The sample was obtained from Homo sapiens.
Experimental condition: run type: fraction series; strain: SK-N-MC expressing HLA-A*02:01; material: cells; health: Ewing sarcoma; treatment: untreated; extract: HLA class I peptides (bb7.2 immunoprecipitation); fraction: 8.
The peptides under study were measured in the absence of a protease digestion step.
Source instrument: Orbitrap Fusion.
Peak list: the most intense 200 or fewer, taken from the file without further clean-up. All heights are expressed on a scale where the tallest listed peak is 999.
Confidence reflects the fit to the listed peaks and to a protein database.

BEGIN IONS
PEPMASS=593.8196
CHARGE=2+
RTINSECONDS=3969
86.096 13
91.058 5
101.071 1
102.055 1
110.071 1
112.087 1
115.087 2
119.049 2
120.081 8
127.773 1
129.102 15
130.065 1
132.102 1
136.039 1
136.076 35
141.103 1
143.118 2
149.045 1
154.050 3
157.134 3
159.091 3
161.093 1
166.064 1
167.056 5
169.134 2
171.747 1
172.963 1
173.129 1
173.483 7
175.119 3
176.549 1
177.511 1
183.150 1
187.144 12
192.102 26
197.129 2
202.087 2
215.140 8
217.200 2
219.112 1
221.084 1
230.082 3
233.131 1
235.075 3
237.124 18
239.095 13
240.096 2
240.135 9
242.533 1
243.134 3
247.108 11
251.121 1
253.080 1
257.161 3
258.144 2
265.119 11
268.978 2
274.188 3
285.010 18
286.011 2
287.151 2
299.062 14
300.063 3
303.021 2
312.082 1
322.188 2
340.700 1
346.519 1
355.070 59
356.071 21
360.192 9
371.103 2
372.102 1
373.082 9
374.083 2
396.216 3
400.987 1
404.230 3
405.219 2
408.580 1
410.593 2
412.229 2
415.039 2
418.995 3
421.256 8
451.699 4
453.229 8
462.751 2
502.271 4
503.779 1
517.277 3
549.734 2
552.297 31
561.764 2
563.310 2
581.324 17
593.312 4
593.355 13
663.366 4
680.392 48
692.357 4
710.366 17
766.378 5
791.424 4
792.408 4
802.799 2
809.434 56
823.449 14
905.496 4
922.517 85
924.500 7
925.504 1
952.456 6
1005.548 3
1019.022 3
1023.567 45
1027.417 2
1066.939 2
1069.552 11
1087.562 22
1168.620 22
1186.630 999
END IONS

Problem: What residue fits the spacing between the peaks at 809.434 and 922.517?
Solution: The separation is 113.083, consistent with leucine or isoleucine (L/I) at residue mass 113.084.

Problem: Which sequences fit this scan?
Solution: YTLEKMFRV, probability 0.99

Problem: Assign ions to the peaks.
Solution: {"274.188": "y2", "421.256": "y3", "552.297": "y4", "680.392": "y5", "340.700": "y5^2", "809.434": "y6", "405.219": "y6^2", "922.517": "y7", "1023.567": "y8", "265.119": "b2", "766.378": "b6", "1069.552": "b8", "257.161": "y2-17", "404.230": "y3-17", "663.366": "y5-17", "791.424": "y6-18", "792.408": "y6-17", "396.216": "y6-18^2", "905.496": "y7-17", "1005.548": "y8-18", "247.108": "b2-18", "360.192": "b3-18", "237.124": "a2", "1186.630": "parent", "502.271": "internal-LEKM", "563.310": "internal-KMFR", "86.096": "immonium L/I", "102.055": "immonium E", "112.087": "immonium R-17", "120.081": "immonium F", "136.076": "immonium Y"}

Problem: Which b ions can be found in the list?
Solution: b2, b6 and b8.